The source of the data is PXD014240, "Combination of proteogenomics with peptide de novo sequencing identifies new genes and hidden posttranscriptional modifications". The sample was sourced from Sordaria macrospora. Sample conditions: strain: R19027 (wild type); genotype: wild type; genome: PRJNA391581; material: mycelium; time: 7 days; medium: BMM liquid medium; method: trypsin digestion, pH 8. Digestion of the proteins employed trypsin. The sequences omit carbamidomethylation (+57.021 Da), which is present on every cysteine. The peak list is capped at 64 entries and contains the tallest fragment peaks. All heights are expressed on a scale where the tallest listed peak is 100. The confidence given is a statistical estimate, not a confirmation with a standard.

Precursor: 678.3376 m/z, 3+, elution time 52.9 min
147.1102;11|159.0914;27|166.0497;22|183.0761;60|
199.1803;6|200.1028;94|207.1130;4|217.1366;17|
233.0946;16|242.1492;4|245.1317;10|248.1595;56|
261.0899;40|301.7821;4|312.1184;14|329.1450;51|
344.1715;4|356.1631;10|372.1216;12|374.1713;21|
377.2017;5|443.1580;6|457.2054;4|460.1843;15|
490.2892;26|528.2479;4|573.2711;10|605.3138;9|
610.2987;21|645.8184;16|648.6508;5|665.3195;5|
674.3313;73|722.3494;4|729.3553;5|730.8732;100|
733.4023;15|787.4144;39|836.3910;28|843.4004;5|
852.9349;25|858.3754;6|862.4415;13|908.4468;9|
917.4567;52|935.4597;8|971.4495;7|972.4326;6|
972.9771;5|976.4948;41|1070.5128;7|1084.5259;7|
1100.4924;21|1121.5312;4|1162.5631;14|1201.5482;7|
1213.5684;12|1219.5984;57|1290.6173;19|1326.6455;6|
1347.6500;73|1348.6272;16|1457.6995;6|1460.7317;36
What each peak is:
ion	m/z
y1 +K	147.1102
y2 +T	248.1595
y3 +E	377.2017
y4 +L	490.2892
y5 +D	605.3138
y6 +K	733.4023
y7 +E	862.4415
y8 +N	976.4948
y9 +W	1162.5631
y10 +G	1219.5984
y10++	610.2987
y11 +A	1290.6173
y11++	645.8184
y12 +G	1347.6500
y12++	674.3313
y13 +L	1460.7317
y13++	730.8732
y14++ +I	787.4144
y15++ +M	852.9349
y16++ +E	917.4567
b2 +AQ	200.1028
b3 +E	329.1450
b4 +M	460.1843
b5 +I	573.2711
y12-H2O++	665.3195
y13-NH3++	722.3494
y16-H2O++	908.4468
y17-NH3++	972.9771
b2-NH3	183.0761
b3-NH3	312.1184
b4-NH3	443.1580
int MI-CO	217.1366
int EM-CO	233.0946
int LGA	242.1492
int MI	245.1317
int EM	261.0899
int EMI-H2O	356.1631
int EMI	374.1713
immonium W	159.0914
Interpretation: AQEMILGAGWNEKDLETK
Probability: 99%
Chemical formula: C88H141N23O30S
Calculated mass: 2031.9935 Da
Mass error: -1.3 ppm
Backbone bonds with an ion: 16 of 17
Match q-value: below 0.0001
Protein match: GST N-terminal domain-containing protein (SMACR_04035, A0A8S8ZZK8)
Species: Sordaria macrospora
Precursor neutral mass: 2031.991 Da
Order not fixed by the main ion series: A1-Q2